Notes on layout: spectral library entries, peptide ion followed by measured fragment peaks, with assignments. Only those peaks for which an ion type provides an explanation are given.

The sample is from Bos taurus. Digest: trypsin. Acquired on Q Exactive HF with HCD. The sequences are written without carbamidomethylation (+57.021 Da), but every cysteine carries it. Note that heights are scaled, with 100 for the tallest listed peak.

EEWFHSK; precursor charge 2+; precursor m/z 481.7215
110.071/31 <imm(H)>
120.081/13 <imm(F)>
129.102/11 <y1-H2O>
130.086/3 <y1-NH3>
147.113/9 <y1>
159.092/100 <imm(W)>
216.134/6 <y2-H2O>
231.098/39 <a2>
234.145/32 <y2>
241.082/18 <b2-H2O>
259.093/10 <b2>
344.166/16 <y5-NH3 2+>
352.680/7 <y5 2+>
353.192/18 <y3-H2O>
371.203/53 <y3>
408.194/10 <y6-H2O 2+>
427.160/8 <b3-H2O>
471.213/19 <int(WFH)>
472.716/13 <parent-H2O 2+>
500.263/12 <y4-H2O>
518.271/45 <y4>
558.248/4 <int(WFHS)>
686.339/6 <y5-H2O>
687.326/4 <y5-NH3>
704.349/32 <y5>
711.290/3 <b5-H2O>
815.381/5 <y6-H2O>
816.360/4 <y6-NH3>
833.393/7 <y6>
Conf.: firm

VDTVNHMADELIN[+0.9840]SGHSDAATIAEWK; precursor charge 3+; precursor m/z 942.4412
110.071/60 <imm(H)>
129.103/100 <y1-H2O>
130.086/23 <y1-NH3>
147.112/46 <y1>
159.092/68 <imm(W)>
333.192/65 <y2>
533.274/33 <y4>
614.804/29 <y11 2+>
686.831/31 <y13 2+>
744.345/47 <y14 2+>
797.354/25 <b7>
818.438/22 <y7>
936.782/23 <parent-NH3 3+>
983.445/24 <b9>
1004.518/28 <y9>
1081.472/26 <b21-H2O 2+>
1091.544/51 <y10>
1112.484/38 <b10>
1138.524/26 <b22-NH3 2+>
1338.629/35 <b12>
1453.654/32 <b13>
1540.722/61 <b14>
Conf.: good